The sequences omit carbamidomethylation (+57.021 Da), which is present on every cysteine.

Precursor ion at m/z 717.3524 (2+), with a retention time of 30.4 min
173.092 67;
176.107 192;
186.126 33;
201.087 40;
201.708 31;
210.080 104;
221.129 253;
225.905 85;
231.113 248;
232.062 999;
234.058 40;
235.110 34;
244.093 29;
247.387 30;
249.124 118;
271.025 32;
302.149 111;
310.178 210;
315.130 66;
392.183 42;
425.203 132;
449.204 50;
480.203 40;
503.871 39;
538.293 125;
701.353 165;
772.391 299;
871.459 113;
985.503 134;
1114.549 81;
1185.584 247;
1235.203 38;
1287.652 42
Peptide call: FTAENVAYIDYK [secure]
Mods: none; Calculated mass: 1432.6874 Da; Intensity explained: 60%; Backbone bonds with an ion: 9 of 11; Neutral mass: 1432.690 Da; Order taken from the database: F1-T2, Y11-K12
Fragment ions: 310.178 y2; 425.203 y3; 538.293 y4; 701.353 y5; 772.391 y6; 871.459 y7; 985.503 y8; 1114.549 y9; 1185.584 y10; 249.124 b2; 449.204 b4; 231.113 b2-18; 302.149 b3-18; 221.129 a2; 173.092 TA internal; 201.087 AE internal; 235.110 AY internal; 244.093 EN internal; 315.130 AEN internal; 392.183 YID internal

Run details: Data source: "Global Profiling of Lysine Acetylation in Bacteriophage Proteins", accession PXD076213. SDS lysis with sonication, acetone precipitation, solubilisation in urea, RapiGest or deoxycholate, reduction and alkylation, trypsin digestion, C18 desalting, PTMScan acetyl-lysine immunoaffinity enrichment, LC-MS/MS on a Q Exactive HF. Proteolytic enzyme: trypsin. Mass spectrometer: Q Exactive HF. Fragmentation method: HCD.